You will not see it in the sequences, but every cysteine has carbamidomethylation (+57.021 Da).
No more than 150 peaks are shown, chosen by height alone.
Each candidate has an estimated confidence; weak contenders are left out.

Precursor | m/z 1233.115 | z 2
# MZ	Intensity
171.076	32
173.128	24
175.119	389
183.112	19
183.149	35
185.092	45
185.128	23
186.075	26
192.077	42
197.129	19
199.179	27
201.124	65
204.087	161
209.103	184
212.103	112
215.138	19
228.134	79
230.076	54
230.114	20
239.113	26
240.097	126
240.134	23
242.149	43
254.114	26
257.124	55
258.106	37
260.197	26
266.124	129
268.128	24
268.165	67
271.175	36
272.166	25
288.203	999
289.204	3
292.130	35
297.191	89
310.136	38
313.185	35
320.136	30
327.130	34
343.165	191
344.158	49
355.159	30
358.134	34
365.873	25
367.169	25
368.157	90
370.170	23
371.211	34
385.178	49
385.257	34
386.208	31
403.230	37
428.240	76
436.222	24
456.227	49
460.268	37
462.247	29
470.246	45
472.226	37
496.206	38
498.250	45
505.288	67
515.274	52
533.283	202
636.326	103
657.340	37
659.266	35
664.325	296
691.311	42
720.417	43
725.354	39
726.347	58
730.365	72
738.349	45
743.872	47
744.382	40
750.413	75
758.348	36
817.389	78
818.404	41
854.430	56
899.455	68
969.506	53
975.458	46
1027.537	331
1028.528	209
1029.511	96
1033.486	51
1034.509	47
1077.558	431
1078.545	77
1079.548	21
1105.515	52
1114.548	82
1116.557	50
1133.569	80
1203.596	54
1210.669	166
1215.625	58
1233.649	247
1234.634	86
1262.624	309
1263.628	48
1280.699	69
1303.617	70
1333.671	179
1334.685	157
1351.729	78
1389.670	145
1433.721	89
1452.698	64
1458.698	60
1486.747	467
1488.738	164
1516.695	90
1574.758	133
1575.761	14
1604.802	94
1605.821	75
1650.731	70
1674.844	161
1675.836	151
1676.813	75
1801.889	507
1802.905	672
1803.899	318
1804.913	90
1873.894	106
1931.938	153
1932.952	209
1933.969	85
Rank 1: AHGPGIMPTGNVAGQPTEFTVDIR [confident]
Mods: none
Elemental formula: C107H169N31O34S
Explained intensity: 47%
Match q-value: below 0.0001
Neutral mass: 2464.215 Da
Order taken from the database: A1-H2, P4-I6, P8-N11, G14-Q15, P16-E18, F19-V21
Annotated peaks: 175.119 y1+, 288.203 y2+, 403.230 y3+, 750.413 y6+, 1077.558 y9+, 1262.624 y11+, 1333.671 y12+, 1801.889 y17+, 1932.952 y18+, 209.103 b2+, 266.124 b3+, 533.283 b6+, 664.325 b7+, 1033.486 b11+, 1203.596 b13+, 271.175 y2-NH3+, 386.208 y3-NH3+, 515.274 b6-H2O+, 1114.548 b12-H2O+, 505.288 a6+, 636.326 a7+, 212.103 GPG internal, 228.134 VAG internal, 257.124 AGQ internal, 268.165 PGI internal, 370.170 PTGN internal, 289.204 y2+ 13C, 1263.628 y11+ 13C, 1334.685 y12+ 13C, 1802.905 y17+ 13C, 1803.899 y17+ 13C2, 1804.913 y17+ 13C3, 1933.969 y18+ 13C

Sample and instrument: Sample origin: Schistosoma mansoni. Conditions of this sample: material: male head; time: adult, 45 days after mouse infection; sex: male. Digestion enzyme: trypsin.